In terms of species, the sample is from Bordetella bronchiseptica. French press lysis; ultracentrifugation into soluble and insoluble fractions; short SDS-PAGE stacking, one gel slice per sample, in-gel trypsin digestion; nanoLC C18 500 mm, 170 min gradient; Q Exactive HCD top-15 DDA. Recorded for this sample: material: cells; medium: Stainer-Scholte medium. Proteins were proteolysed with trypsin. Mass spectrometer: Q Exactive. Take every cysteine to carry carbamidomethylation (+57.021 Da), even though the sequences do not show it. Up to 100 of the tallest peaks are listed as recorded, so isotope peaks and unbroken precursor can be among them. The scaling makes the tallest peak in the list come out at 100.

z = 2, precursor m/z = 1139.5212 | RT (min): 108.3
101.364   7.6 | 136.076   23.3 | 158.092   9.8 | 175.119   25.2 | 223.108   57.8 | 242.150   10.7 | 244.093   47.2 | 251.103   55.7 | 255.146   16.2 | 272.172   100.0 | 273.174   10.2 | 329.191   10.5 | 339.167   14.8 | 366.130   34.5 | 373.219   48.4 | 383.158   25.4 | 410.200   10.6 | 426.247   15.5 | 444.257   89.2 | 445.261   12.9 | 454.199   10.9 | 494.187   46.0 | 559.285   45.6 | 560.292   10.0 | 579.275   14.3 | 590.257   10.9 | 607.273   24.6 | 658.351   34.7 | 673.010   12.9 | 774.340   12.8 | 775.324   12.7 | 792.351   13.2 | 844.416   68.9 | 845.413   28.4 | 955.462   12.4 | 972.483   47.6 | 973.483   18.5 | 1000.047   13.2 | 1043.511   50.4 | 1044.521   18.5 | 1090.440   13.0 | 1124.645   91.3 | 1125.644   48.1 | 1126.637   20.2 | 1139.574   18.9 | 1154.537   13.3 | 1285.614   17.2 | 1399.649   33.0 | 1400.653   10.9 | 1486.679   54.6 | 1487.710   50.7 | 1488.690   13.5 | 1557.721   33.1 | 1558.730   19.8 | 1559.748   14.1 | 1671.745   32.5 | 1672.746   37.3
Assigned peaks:
- y1, 175.119
- y2, 272.172
- y3, 373.219
- y4, 444.257
- y5, 559.285
- y6, 658.351
- y8, 844.416
- y9, 972.483
- y10, 1043.511
- y12, 1285.614
- y13, 1399.649
- y14, 1486.679
- y15, 1557.721
- b2, 251.103
- b3, 366.130
- b4, 494.187
- b5, 607.273
- b7, 792.351
- y1-NH3, 158.092
- y2-NH3, 255.146
- y4-H2O, 426.247
- y11-NH3, 1154.537
- b7-H2O, 774.340
- b7-NH3, 775.324
- b10-NH3, 1090.440
- a2, 223.108
- a5, 579.275
- QL internal, 242.150
- DQ internal, 244.093
- immonium Y, 136.076
- y2 13C, 273.174
- y4 13C, 445.261
- y5 13C, 560.292
- y8 13C, 845.413
- y9 13C, 973.483
- y10 13C, 1044.521
- y13 13C, 1400.653
- y15 13C, 1558.730
Putative peptide: SYDQLNASNNQAQGEVDATPR
Match probability: 0.99
Other possibilities: none in contention
Modifications: none
Calculated monoisotopic mass: 2277.0258 Da
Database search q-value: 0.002
Taxon: Bordetella bronchiseptica
Cleavage: one end was not made by the enzyme
Order taken from the database: S1-Y2, N10-Q11, G14-E15